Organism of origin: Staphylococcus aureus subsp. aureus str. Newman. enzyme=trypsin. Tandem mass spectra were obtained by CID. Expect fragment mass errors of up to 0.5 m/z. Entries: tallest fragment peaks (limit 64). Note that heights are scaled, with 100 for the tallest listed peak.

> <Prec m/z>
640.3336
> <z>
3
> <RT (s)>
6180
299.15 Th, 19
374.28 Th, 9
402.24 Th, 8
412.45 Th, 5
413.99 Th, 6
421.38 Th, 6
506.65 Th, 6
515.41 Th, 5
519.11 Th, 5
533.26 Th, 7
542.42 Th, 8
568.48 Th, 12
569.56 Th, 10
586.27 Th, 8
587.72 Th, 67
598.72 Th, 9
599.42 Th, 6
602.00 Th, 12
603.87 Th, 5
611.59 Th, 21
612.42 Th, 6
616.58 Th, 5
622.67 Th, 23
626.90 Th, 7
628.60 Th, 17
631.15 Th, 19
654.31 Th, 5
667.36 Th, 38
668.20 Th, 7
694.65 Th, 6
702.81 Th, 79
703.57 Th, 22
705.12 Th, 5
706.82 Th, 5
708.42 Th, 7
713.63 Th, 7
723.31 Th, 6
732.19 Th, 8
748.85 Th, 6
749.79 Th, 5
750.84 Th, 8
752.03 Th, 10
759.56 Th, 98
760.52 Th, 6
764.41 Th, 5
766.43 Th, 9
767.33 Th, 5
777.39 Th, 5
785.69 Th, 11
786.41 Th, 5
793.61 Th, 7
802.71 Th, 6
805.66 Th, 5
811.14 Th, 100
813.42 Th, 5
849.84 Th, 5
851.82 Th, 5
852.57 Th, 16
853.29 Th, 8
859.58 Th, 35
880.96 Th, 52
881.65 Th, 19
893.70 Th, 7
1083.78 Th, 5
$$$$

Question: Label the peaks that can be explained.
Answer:
ion	m/z
y2	299.15
y8++	542.42
y9++	598.72
y10++	667.36
y11++	702.81
y12++	759.56
y13++	852.57
y14++	880.96
y14+++	587.72
y15+++	611.59
b4	402.24
b5	515.41
b6	586.27
b7	723.31
b11++	603.87
b14++	811.14
a4	374.28

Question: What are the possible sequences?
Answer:
- SAGWIAHILEQYK(+8)DNR(+10) (prob. 0.99)